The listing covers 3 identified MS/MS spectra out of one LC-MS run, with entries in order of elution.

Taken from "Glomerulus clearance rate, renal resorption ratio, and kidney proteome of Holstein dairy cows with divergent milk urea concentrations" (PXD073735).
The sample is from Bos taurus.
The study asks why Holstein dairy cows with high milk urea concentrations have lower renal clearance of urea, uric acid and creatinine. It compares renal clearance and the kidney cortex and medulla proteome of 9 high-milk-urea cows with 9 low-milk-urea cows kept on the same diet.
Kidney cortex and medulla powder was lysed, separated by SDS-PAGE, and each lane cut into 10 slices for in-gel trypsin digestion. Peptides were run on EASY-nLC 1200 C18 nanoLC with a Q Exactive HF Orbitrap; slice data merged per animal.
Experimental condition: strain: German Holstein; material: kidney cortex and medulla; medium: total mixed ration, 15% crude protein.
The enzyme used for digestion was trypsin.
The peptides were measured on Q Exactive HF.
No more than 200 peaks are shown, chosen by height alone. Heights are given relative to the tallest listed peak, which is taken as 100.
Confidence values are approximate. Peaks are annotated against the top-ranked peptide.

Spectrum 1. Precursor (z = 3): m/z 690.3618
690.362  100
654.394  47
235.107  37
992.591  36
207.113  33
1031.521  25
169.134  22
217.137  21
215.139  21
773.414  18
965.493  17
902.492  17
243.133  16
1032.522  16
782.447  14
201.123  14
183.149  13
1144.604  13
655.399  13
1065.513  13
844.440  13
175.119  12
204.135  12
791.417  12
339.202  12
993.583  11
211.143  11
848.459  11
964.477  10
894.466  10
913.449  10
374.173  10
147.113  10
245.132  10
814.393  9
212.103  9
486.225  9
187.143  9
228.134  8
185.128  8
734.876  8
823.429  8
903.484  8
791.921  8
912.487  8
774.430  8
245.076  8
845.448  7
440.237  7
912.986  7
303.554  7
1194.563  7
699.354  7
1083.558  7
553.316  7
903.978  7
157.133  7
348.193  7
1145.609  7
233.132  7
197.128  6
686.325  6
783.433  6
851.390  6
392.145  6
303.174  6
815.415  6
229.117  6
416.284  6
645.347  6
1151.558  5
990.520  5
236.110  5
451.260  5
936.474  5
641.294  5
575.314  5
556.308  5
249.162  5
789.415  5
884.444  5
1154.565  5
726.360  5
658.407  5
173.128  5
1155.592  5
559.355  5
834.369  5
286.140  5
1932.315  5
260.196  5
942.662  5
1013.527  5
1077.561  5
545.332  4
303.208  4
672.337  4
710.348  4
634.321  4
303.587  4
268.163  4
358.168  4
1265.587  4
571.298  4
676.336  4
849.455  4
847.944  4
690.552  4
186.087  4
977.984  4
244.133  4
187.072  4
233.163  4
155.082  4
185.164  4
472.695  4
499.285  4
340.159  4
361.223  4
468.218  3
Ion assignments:
147.113: y1 +K
571.298: y4 +TWH
686.325: y5 +D
814.393: y6 +Q
913.449: y7 +V
1083.558: y9 +GI
699.354: y12^2 +DKA
734.876: y13^2 +A
791.417: y14^2 +L
912.487: y16^2 +EI
245.132: b2 +LM
374.173: b3 +E
726.360: y13-17^2
903.484: y16-18^2
884.444: b16-17^2
217.137: a2
791.921: y14^2 isotope
903.978: y16-18^2 isotope
912.986: y16^2 isotope
Shortlist:
- LMEILADKAGIVQDTWHK isolated at M+1 90%
Elemental formula: C93H150N24O27S
Explained intensity: 14%
Protein: Ribosome binding protein 1 (RRBP1, F1MDC1)

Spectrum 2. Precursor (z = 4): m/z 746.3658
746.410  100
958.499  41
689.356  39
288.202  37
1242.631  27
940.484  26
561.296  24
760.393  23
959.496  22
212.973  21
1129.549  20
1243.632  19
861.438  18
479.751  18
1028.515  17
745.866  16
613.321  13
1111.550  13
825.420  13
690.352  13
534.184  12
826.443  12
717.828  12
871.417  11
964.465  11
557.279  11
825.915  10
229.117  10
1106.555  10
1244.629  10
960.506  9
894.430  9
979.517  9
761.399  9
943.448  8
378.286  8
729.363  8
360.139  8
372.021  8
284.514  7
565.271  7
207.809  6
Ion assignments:
288.202: y2 +LR
561.296: y5 +GTD
689.356: y7 +GA
760.393: y8 +A
861.438: y9 +T
958.499: y10 +P
479.751: y10^2
229.117: b2 +DL
826.443: b7
1028.515: b9 +SD
1129.549: b10 +T
565.271: b10^2
1242.631: b11 +L
940.484: y10-18
1111.550: b10-18
360.139: internal TEE
534.184: internal C[+71.0371]TEE
761.399: y8 isotope
959.496: y10 isotope
960.506: y10 2nd isotope
1243.632: b11 isotope
1244.629: b11 2nd isotope
Shortlist:
- DLLNRVDSDTLC[+71.0371]TEEVFPTAGAGTDLR isolated at M+3 90%
Elemental formula: C125H203N35O47S
Explained intensity: 58%
Protein: NADH-ubiquinone oxidoreductase 75 kDa subunit, mitochondrial (NDUFS1, P15690)

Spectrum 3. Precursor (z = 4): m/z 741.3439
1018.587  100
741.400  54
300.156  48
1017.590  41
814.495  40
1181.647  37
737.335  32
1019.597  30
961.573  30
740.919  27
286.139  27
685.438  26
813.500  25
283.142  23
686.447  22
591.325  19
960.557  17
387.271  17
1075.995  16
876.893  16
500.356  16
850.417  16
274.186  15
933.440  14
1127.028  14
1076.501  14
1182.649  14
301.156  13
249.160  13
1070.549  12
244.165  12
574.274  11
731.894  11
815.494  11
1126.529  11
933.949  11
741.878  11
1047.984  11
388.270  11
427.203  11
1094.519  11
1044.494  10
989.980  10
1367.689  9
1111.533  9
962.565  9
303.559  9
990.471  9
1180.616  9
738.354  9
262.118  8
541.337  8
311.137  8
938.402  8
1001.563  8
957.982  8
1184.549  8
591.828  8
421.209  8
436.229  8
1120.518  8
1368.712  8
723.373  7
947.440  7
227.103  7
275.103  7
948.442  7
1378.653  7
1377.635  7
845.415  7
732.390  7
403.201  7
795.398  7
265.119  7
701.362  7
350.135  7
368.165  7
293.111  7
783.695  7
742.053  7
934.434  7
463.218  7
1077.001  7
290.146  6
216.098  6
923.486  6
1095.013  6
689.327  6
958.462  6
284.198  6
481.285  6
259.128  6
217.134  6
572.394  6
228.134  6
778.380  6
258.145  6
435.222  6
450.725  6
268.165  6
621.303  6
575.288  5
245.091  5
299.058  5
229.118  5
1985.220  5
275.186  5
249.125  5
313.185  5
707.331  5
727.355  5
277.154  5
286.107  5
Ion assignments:
290.146: y2 +DR
427.203: y3 +H
574.274: y4 +F
737.335: y5 +Y
850.417: y6 +I
1111.533: y8 +NF
1377.635: y10 +HE
689.327: y10^2
876.893: y13^2 +M[+15.9949]ID
933.440: y14^2 +L
989.980: y15^2 +L
1075.995: y17^2 +GD
1126.529: y18^2 +T
286.139: b3 +GDL
1094.519: y8-17
957.982: y15-64^2
258.145: a3
933.949: y14^2 isotope
1076.501: y17^2 isotope
1077.001: y17^2 2nd isotope
1127.028: y18^2 isotope
Shortlist:
- GDLYFNTGDLLM[+15.9949]IDHENFIYFHDR isolated at M+1 95%
Elemental formula: C135H189N33O41S
Explained intensity: 19%
Protein: long-chain-fatty-acid--CoA ligase (SLC27A2, F1MQP2)